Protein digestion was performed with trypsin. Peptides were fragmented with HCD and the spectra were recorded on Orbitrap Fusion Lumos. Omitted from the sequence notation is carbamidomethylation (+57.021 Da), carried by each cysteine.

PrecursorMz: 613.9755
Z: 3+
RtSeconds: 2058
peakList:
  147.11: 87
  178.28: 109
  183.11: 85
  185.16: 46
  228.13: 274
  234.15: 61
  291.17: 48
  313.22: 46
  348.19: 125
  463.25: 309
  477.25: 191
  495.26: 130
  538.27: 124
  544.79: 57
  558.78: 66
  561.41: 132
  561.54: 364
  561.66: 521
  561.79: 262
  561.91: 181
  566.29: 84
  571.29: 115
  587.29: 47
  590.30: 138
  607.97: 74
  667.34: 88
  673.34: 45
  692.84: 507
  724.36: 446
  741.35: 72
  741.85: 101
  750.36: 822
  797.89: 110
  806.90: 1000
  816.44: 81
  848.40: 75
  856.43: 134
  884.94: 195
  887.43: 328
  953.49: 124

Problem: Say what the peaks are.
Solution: 147.11 -> y1, 228.13 -> b3, 234.15 -> y2, 291.17 -> y3, 348.19 -> y4, 477.25 -> b9²⁺, 495.26 -> y5, 538.27 -> y15³⁺, 558.78 -> b10²⁺, 566.29 -> y6, 571.29 -> y16³⁺, 587.29 -> b11²⁺, 590.30 -> y17³⁺, 607.97 -> p-H2O³⁺, 667.34 -> y7, 673.34 -> b13²⁺, 692.84 -> y13²⁺, 724.36 -> y8, 741.35 -> y14-H2O²⁺, 741.85 -> y14-NH3²⁺, 750.36 -> y14²⁺, 797.89 -> y15-H2O²⁺, 806.90 -> y15²⁺, 816.44 -> b8, 856.43 -> y16²⁺, 884.94 -> y17²⁺, 887.43 -> y9, 953.49 -> b9

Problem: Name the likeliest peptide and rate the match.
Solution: AGVLDGRFHYGTAFGGSK (0.99)